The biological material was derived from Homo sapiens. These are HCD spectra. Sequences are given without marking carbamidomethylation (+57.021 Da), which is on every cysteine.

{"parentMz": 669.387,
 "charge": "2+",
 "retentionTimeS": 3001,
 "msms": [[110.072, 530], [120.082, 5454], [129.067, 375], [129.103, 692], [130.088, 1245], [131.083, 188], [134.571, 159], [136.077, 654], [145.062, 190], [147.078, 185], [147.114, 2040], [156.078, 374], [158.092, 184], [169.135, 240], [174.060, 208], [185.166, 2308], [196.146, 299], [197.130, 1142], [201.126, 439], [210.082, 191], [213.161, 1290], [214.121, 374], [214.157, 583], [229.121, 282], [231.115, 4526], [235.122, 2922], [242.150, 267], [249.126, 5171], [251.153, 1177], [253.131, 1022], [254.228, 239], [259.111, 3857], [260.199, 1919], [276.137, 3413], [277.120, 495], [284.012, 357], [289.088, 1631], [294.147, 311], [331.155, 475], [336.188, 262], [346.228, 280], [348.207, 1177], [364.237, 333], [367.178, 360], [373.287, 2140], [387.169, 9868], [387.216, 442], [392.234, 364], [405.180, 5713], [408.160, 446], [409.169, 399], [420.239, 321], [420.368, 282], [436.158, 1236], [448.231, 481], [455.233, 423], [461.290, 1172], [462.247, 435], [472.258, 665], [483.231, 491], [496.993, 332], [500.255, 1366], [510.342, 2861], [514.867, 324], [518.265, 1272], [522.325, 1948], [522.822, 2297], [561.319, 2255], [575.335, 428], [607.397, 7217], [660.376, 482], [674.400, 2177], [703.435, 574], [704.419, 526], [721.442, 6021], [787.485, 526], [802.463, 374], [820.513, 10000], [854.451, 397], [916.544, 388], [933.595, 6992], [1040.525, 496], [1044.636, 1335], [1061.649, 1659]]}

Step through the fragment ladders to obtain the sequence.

The uncharged mass of the precursor at m/z 669.387 (2+) is 1336.759 Da.

In the y series, reading runs from the C-terminus and begins at water plus a proton (19.018):
y1 147.114: +128.096 = K
y2 260.199: +113.085 = L/I
y3 373.287: +113.088 = L/I
y4 510.342: +137.055 = H
y5 607.397: +97.055 = P
y6 721.442: +114.045 = N
y7 820.513: +99.071 = V
y8 933.595: +113.082 = L/I
y9 1061.649: +128.054 = Q
From the last y ion up to MH+: 276.12 = a gap that fits E + F (order open)

b series, read from the N-terminus, beginning at a proton (1.007):
b2 277.120: +276.113 = a gap that fits E + F (order open)
b3 405.180: +128.060 = Q
b4 518.265: +113.085 = L/I

These steps get as far as <276.113>QLVNPHLLK, leaving the gaps open. Read L as L or I.

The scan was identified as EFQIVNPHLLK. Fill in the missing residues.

- EF: calculated 276.111, observed 276.113
Whole peptide: calculated 1336.750 Da, measured 1336.759.

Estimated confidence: very strong
Labelled peaks:
y1 147.114
y2 260.199
y3 373.287
y4 510.342
y5 607.397
y6 721.442
y7 820.513
y8 933.595
y9 1061.649
b2 277.120
b3 405.180
b4 518.265
y1-H2O 129.103
y1-NH3 130.088
y6-NH3 704.419
y9-NH3 1044.636
y9-NH3++ 522.822
b2-H2O 259.111
b3-H2O 387.169
b4-H2O 500.255
a2 249.126
precursor-H2O++ 660.376
internal-IV-CO 185.166
internal-IV 213.161
internal-VN 214.121
internal-QI-CO 214.157
internal-PH 235.122
internal-QI 242.150
internal-HL 251.153
internal-FQ 276.137
internal-PHL 348.207
internal-HLL 364.237
internal-VNPH 448.231
internal-PHLL 461.290
internal-NPHL 462.247
immonium H 110.072
immonium F 120.082